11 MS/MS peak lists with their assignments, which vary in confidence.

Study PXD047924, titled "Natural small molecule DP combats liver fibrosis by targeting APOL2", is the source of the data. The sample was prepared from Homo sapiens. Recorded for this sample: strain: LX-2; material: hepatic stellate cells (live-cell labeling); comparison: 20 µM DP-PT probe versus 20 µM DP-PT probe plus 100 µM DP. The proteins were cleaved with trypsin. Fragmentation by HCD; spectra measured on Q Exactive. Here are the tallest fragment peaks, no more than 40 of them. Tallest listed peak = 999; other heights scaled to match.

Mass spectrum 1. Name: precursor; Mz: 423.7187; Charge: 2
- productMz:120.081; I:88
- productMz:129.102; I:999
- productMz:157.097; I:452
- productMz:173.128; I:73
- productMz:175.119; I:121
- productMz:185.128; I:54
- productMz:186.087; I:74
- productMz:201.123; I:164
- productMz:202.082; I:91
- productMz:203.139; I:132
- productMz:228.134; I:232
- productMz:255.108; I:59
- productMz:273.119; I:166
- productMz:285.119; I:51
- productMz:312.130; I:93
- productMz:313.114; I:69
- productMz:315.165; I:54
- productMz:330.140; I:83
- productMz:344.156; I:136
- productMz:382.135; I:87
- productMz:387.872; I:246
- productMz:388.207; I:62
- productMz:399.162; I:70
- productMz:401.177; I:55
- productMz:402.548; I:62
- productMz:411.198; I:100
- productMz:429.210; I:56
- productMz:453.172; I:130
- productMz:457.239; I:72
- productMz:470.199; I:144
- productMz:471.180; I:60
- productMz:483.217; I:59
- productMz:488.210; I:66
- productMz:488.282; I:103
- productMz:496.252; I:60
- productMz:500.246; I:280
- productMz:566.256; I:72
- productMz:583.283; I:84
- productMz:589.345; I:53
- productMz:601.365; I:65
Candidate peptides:
1. [Carbamyl]-IASNAGSIA 90%
PTMs: carbamylation on the N-terminus
Fragment assignments:
129.102: a1
157.097: b1
173.128: internal SI-CO
185.128: y2-H2O
186.087: internal NA
201.123: internal SI
202.082: internal SN
203.139: y2
228.134: b2
255.108: internal ASN-H2O
273.119: internal ASN
315.165: b3
330.140: internal SNAG
344.156: internal ASNA
411.198: b4-H2O
429.210: b4
483.217: b5-NH3
500.246: b5

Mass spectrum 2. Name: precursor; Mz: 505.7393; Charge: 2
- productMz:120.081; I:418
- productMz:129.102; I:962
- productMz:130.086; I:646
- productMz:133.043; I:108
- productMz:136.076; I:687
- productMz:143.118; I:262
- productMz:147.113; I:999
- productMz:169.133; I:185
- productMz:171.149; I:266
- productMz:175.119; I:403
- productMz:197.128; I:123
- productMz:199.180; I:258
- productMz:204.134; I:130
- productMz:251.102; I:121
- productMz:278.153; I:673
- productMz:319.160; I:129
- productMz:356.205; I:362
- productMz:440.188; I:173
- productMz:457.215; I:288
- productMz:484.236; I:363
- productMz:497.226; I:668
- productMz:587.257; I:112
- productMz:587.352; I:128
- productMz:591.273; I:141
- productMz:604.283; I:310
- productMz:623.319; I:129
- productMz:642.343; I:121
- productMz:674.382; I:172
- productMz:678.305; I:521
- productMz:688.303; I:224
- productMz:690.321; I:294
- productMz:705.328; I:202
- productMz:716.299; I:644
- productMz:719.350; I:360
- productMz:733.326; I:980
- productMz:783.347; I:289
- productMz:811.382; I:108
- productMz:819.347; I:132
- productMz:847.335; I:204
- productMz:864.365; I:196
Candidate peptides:
1. [Carbamyl]-RQEFEMK 80%
2. anything else 20%
Fragment assignments:
120.081: immonium F
129.102: y1-H2O
130.086: y1-NH3
147.113: y1
278.153: y2
440.188: b3-NH3
457.215: b3
497.226: parent-NH3++
587.257: b4-NH3
604.283: b4
705.328: a5
716.299: b5-NH3
733.326: b5
847.335: b6-NH3
864.365: b6

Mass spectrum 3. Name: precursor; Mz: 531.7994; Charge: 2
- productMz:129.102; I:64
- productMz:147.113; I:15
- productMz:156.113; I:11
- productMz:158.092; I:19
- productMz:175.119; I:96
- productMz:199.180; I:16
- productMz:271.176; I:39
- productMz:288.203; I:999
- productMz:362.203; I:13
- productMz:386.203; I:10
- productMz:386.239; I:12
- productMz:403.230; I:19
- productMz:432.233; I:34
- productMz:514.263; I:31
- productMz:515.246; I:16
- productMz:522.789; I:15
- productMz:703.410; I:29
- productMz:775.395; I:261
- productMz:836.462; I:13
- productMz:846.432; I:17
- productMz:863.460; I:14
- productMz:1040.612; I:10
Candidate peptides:
1. AKPVLEDLR and a sodium ion in place of a proton (+21.982 Da), position not fixed by the fragments 90%
Fragment assignments:
158.092: y1-NH3
175.119: y1
271.176: y2-NH3
288.203: y2
386.203: y3-NH3
403.230: y3
432.233: y7++
522.789: parent-H2O++
775.395: b7
846.432: y7-NH3
863.460: y7

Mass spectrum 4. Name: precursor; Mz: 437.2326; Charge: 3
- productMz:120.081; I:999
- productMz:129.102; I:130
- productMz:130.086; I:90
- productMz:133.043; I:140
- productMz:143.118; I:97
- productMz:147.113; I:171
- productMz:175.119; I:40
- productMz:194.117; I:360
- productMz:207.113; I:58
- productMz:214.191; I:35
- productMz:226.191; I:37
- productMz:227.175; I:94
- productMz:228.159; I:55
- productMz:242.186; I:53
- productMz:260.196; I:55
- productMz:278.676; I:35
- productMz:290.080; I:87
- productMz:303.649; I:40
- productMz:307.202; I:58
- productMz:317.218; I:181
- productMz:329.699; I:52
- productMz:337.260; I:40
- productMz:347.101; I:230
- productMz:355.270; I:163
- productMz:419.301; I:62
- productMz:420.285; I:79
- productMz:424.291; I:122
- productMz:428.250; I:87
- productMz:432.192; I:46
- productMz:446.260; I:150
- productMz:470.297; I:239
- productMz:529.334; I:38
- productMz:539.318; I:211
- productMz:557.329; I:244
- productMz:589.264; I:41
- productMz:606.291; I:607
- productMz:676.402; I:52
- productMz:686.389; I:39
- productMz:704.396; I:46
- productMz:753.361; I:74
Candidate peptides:
1. K[Methyl]VLDSFC[Carbamidomethyl]EGLK 90%
PTMs: methylation on K1 and carbamidomethylation on C7
Fragment assignments:
120.081: immonium F
129.102: y1-H2O
130.086: y1-NH3
133.043: immonium C(cam)
147.113: y1
214.191: a2
242.186: b2
260.196: y2
290.080: internal C[Carbamidomethyl]E
303.649: y5++
317.218: y3
337.260: b3-H2O
347.101: internal C[Carbamidomethyl]EG
355.270: b3
428.250: y4-H2O
446.260: y4
470.297: b4
529.334: a5
539.318: b5-H2O
557.329: b5
589.264: y5-NH3
606.291: y5
676.402: a6
686.389: b6-H2O
704.396: b6
753.361: y6

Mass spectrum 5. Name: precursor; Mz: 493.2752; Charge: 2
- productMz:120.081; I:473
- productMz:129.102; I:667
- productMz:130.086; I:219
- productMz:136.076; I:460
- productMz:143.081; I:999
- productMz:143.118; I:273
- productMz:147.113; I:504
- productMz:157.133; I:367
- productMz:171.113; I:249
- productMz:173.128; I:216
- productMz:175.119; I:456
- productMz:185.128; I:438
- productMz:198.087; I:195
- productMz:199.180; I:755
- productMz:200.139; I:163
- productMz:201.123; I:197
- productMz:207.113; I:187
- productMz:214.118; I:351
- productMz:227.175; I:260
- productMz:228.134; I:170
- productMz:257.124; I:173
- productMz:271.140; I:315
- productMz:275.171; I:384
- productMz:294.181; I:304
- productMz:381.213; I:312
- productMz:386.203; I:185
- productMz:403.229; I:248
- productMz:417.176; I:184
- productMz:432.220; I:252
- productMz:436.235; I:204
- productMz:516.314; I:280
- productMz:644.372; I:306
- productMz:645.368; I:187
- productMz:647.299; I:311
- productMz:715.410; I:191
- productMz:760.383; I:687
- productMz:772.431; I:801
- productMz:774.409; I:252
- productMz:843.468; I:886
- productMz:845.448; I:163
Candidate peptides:
1. [Carbamyl]-VAGAQIQGAK 85%
2. anything else 15%
PTMs: carbamylation on the N-terminus
Fragment assignments:
129.102: y1-H2O
130.086: y1-NH3
143.081: b1
147.113: y1
200.139: y2-H2O
201.123: y2-NH3
214.118: b2
257.124: internal GAQ
271.140: b3
275.171: y3
386.203: y4-NH3
403.229: y4
516.314: y5
644.372: y6
715.410: y7
772.431: y8
843.468: y9

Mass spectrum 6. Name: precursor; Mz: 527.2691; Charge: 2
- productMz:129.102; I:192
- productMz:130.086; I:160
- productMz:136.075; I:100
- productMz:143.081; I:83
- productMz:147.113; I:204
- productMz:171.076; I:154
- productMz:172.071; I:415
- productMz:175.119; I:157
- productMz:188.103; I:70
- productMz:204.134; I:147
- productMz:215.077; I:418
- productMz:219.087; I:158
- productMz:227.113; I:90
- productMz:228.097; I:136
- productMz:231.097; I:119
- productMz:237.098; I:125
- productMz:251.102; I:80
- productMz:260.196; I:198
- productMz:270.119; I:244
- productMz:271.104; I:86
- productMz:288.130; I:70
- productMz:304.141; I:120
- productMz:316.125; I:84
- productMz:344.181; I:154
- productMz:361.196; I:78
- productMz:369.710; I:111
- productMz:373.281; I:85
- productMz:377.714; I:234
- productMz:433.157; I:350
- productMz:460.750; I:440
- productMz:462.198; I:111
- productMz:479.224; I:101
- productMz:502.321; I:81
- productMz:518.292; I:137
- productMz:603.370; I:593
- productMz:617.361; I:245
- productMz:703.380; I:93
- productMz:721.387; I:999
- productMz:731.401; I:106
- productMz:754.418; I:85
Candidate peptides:
1. QYMEEIIK 80%
2. anything else 20%
Fragment assignments:
129.102: y1-H2O
130.086: y1-NH3
136.075: immonium Y
147.113: y1
260.196: y2
373.281: y3
502.321: y4

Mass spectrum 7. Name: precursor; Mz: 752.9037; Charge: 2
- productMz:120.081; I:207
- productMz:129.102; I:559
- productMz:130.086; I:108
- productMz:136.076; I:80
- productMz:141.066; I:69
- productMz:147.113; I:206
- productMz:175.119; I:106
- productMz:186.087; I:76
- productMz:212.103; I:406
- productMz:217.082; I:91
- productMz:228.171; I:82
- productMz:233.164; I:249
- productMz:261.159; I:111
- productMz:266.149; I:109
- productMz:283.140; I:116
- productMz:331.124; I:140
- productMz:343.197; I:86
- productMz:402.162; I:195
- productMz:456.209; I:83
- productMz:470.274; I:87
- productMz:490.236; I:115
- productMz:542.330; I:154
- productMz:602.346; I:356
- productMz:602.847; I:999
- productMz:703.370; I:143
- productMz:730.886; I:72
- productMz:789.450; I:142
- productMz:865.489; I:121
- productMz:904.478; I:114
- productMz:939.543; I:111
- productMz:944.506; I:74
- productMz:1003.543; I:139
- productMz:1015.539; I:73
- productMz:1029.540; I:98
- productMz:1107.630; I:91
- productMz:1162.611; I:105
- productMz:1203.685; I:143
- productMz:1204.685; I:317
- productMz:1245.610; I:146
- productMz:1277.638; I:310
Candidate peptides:
1. VKDFATVYVEAIK with a sodium ion in place of a proton (+21.982 Da); the site is not settled 90%
Fragment assignments:
120.081: immonium F
129.102: y1-H2O
130.086: y1-NH3
136.076: immonium Y
147.113: y1
228.171: b2
343.197: b3
703.370: y12++
944.506: y8
1015.539: y9
1162.611: y10
1245.610: b11
1277.638: y11

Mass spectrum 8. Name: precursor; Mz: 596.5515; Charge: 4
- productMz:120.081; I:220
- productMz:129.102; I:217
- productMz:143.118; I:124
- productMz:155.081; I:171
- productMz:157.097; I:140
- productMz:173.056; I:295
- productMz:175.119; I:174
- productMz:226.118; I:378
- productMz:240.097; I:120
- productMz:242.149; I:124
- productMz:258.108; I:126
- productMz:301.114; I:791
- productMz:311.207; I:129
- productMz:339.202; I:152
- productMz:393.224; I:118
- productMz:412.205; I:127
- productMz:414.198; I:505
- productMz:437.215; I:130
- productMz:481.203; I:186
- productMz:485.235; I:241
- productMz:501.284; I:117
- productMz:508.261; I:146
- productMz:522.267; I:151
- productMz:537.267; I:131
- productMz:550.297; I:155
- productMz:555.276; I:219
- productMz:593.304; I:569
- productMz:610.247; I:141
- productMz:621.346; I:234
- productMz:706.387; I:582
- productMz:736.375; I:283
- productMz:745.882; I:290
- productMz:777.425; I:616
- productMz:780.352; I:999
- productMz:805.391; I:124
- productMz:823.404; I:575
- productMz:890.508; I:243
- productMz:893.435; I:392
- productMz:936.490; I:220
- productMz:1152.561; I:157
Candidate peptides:
1. AVEHLDDLPGALSELSDLH[Oxidation]AHK 20%
2. AVEHLDDLPGALSELSDLHAH[Oxidation]K 20%
3. anything else 60%
Localization is not certain.
Fragment assignments (top candidate):
129.102: y1-H2O
143.118: a2
226.118: internal PGA
242.149: internal GAL
339.202: internal LPGA
412.205: y7++
437.215: b4
481.203: internal HLDD
508.261: y4
550.297: b5
555.276: internal PGALSE
621.346: y5
736.375: y6
745.882: y14++
780.352: b7
805.391: y7-H2O
823.404: y7
893.435: b8
936.490: y8
1152.561: y10

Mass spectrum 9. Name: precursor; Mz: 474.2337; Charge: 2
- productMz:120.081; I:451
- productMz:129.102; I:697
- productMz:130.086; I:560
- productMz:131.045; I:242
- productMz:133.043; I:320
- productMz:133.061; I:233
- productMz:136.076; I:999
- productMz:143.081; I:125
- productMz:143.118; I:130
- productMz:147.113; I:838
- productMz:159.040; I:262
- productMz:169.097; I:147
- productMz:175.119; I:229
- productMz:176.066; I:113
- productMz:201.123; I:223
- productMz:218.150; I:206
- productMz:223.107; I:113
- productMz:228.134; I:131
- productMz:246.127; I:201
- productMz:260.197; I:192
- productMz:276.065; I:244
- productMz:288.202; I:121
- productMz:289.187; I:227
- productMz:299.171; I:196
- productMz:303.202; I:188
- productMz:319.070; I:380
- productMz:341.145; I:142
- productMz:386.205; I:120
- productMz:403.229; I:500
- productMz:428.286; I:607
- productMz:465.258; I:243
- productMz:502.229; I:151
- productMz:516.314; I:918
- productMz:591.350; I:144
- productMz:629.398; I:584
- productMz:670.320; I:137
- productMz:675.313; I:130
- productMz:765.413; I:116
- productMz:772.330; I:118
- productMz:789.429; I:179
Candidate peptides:
1. [Carbamyl]-DC[Carbamidomethyl]LINAAK 90%
PTMs: carbamylation on the N-terminus and carbamidomethylation on C2
Fragment assignments:
129.102: y1-H2O
130.086: y1-NH3
131.045: a1
133.043: immonium C(cam)
143.081: internal AA
147.113: y1
159.040: b1
201.123: y2-NH3
218.150: y2
228.134: internal IN
289.187: y3
299.171: internal INA
319.070: b2
386.205: y4-NH3
403.229: y4
516.314: y5
629.398: y6
789.429: y7

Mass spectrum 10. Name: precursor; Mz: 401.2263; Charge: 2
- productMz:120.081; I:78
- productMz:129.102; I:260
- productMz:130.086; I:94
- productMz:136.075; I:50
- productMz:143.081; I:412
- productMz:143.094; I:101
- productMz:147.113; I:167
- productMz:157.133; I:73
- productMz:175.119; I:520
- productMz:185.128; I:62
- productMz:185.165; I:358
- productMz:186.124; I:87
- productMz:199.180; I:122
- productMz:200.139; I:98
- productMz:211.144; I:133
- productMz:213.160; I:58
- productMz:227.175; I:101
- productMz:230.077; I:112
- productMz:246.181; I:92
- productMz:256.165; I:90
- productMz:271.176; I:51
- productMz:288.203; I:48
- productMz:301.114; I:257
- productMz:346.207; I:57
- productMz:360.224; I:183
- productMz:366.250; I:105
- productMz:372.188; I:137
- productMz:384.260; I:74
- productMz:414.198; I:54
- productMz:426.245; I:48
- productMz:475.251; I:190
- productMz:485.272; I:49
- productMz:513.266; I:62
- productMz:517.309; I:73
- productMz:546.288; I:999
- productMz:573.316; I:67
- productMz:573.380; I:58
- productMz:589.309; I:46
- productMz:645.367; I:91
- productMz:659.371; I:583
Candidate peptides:
1. [Carbamyl]-VIADNVK 85%
2. anything else 15%
PTMs: carbamylation on the N-terminus
Fragment assignments:
129.102: y1-H2O
130.086: y1-NH3
143.081: b1
147.113: y1
157.133: internal IA-CO
185.128: internal IA
230.077: internal DN
246.181: y2
256.165: b2
301.114: internal ADN
360.224: y3
414.198: internal IADN
475.251: y4
546.288: y5
659.371: y6

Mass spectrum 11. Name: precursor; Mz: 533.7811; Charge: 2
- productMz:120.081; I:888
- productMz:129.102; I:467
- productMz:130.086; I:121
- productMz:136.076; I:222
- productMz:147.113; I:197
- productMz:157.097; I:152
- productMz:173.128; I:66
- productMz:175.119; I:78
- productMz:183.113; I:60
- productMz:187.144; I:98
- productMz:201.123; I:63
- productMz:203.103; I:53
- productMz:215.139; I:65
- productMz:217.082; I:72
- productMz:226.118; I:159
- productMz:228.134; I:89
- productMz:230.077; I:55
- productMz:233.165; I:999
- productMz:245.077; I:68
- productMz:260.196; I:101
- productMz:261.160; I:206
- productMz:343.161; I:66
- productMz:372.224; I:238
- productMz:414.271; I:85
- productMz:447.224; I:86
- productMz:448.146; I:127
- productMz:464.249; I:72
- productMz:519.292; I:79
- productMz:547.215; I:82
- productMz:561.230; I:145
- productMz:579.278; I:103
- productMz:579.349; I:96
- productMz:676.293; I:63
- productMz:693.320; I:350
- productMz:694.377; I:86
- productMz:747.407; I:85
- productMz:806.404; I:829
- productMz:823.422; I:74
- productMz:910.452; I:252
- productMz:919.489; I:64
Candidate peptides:
1. FIINDW[Dioxidation]VK 90%
PTMs: dioxidation on W6
Fragment assignments:
120.081: immonium F
129.102: y1-H2O
130.086: y1-NH3
147.113: y1
228.134: internal IN
230.077: internal ND
233.165: a2
261.160: b2
343.161: internal IND
447.224: y3-NH3
448.146: internal NDW[Dioxidation]
464.249: y3
547.215: internal NDW[Dioxidation]V
561.230: internal INDW[Dioxidation]
579.278: y4
676.293: y5-NH3
693.320: y5
806.404: y6
919.489: y7